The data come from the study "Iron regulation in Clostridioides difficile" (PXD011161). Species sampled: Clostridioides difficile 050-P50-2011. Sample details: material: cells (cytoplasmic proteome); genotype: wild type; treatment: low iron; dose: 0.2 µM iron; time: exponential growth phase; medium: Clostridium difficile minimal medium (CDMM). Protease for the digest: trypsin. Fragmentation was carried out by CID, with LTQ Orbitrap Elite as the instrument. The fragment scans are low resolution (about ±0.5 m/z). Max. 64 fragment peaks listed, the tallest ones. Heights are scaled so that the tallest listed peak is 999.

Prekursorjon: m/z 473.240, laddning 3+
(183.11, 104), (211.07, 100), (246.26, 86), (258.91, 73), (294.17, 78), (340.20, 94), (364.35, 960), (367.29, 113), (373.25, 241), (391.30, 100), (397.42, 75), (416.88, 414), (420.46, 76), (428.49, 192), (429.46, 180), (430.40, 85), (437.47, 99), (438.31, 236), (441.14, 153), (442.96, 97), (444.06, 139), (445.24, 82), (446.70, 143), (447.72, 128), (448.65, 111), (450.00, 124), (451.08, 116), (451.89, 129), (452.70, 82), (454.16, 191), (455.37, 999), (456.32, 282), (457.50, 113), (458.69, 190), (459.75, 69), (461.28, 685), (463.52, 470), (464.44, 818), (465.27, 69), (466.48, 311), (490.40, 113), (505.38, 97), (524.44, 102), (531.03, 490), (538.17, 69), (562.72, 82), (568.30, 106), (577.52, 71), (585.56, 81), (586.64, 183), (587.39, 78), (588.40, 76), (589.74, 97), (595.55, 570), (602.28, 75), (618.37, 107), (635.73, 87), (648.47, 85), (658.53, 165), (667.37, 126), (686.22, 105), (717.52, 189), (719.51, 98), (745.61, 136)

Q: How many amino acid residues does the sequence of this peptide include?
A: The peptide has 12 residues.

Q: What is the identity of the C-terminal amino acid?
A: K = lysine.

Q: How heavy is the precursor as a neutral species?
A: Using (m/z − 1.00728) × 3, the mass is 1416.698 Da.

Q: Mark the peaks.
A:
* 246.26 = y2 +VK
* 490.40 = y4 +ED
* 618.37 = y5 +K
* 367.29 = y6(2+) +D
* 416.88 = y7(2+) +V
* 466.48 = y8(2+) +V
* 531.03 = y9(2+) +E
* 595.55 = y10(2+) +E
* 397.42 = y10(3+)
* 464.44 = b8(2+)
* 211.07 = b2-H2O
* 340.20 = b3-H2O
* 568.30 = b5-H2O

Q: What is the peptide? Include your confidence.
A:
1) EVEEVVDKEDVK (confidence 99%)